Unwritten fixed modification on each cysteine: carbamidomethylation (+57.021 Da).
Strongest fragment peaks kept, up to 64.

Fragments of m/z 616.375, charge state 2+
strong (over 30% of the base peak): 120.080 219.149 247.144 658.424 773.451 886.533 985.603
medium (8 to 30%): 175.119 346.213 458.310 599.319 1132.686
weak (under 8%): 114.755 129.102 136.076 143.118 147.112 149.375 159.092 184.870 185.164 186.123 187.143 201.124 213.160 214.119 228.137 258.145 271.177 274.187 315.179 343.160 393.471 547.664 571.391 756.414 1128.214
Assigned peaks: 120.080: imm(F) | 175.119: y1 | 185.164: internal-VL-CO | 201.124: internal-SL | 213.160: internal-VL | 219.149: a2 | 247.144: b2 | 258.145: internal-SLG | 271.177: y2-NH3 | 346.213: b3 | 458.310: y4 | 571.391: y5 | 658.424: y6 | 773.451: y7 | 886.533: y8 | 985.603: y9
ID: VFVLDSLGLLR [99%]
Mods: none; Chemical formula: C58H98N14O15; Matched intensity: 87%; Backbone bonds with an ion: 7 of 10; Source protein: N-acetylglucosaminylphosphatidylinositol deacetylase (g.25232, A0A1B6EWZ0); Position in protein: 243-253; Observed mass: 1230.735 Da

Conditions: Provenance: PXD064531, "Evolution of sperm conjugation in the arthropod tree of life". Experimental condition: organism: Cuerna striata; material: spermatostyles (pooled from several males); extract: SDS-PAGE gel slice, in-gel tryptic digest; fraction: gel slice 3. The proteins were cleaved with trypsin. The data come from Orbitrap Fusion Lumos.